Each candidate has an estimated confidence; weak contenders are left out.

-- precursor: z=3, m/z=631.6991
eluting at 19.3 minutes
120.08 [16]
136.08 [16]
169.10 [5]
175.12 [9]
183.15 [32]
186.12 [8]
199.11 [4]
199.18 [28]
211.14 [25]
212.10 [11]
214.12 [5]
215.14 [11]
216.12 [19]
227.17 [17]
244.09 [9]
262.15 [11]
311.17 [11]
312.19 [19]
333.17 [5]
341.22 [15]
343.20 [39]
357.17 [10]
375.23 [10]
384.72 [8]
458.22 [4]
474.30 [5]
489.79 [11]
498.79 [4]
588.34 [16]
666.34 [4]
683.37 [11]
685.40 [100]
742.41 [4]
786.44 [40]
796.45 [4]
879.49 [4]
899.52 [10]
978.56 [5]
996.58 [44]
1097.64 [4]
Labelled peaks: y1 175.12 | y2 262.15 | y3 375.23 | y4 474.30 | y5 588.34 | y6 685.40 | y6++ 343.20 | y7 786.44 | y9 996.58 | y9++ 498.79 | b2 227.17 | b3 341.22 | b6 683.37 | b7 796.45 | y7-H2O++ 384.72 | y9-H2O 978.56 | y9-H2O++ 489.79 | b6-NH3 666.34 | b8-H2O 879.49 | a2 199.18 | internal-PL-CO 183.15 | internal-NV-CO 186.12 | internal-TP 199.11 | internal-PL 211.14 | internal-PN 212.10 | internal-NV 214.12 | internal-LT 215.14 | internal-NE 244.09 | internal-PNV 311.17 | internal-LTP 312.19 | internal-NEL 357.17
ID: LLNVNELTPLTPNVISR
Probability correct: 99%
Lower-ranked matches: -
Mods: none; Molecular formula: C84H145N23O26; Monoisotopic mass: 1892.0731 Da; Error: +1.2 ppm; Matched intensity: 87%; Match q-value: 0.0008; Source protein: Eukaryotic translation initiation factor 2 subunit 3 (eif2s3, Q54XD8); Residues: 16-32; Taxon: Dictyostelium discoideum; Order not shown by the fragments: V4-E6, P9-L10

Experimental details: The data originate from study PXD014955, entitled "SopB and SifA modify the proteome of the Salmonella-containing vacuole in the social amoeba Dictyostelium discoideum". The study covers Dictyostelium discoideum and Salmonella enterica subsp. enterica serovar Typhimurium str. 14028S. The sample: fraction: gel slice 5. The proteins were cleaved with trypsin. These are HCD spectra acquired on Q Exactive.